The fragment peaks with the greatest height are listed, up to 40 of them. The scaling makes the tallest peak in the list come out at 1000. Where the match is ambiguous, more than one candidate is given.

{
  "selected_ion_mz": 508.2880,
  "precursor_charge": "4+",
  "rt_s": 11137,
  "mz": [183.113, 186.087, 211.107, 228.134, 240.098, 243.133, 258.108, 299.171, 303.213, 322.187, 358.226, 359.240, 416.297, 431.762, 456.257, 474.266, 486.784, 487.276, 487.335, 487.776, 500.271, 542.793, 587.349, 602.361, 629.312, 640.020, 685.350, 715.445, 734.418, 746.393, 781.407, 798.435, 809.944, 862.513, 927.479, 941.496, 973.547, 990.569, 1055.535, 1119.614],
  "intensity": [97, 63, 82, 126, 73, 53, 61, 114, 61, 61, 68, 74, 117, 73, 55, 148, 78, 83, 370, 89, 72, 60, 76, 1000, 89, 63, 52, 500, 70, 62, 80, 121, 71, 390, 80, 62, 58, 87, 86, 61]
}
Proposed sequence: INALKEELEQFIDAIRK
Estimated confidence: 99%
Modified residues: none; Molecular formula: C91H152N24O28; Monoisotopic mass: 2029.1208 Da; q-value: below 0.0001; From protein: Oxidoreductase, Gfo/Idh/MocA family (CT0991, Q8KDQ4); Residues: 295-311; Organism: Chlorobaculum tepidum; Order not fixed by the main ion series: I1-N2, K5-E7, R16-K17
Fragment assignments: 186.087 (int NA), 211.107 (b2-NH3), 228.134 (b2), 240.098 (int EQ-H2O), 243.133 (int EL), 258.108 (int EQ), 299.171 (b3), 303.213 (y2), 358.226 (y6²⁺), 416.297 (y3), 431.762 (y7²⁺), 456.257 (int DAIR), 486.784 (y8-H2O²⁺), 487.276 (y8-NH3²⁺), 487.335 (y4), 487.776 (y8-NH3²⁺ 13C), 500.271 (int LKEE), 602.361 (y5), 715.445 (y6), 781.407 (b7-NH3), 798.435 (b7), 809.944 (y13²⁺), 862.513 (y7), 973.547 (y8-NH3), 990.569 (y8), 1119.614 (y9)

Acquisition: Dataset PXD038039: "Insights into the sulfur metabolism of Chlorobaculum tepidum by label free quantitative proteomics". Source species: Chlorobaculum tepidum TLS. Sample details: material: whole cell lysate; time: 20 hours post incubation. Digestion: trypsin. The fragments were produced by HCD.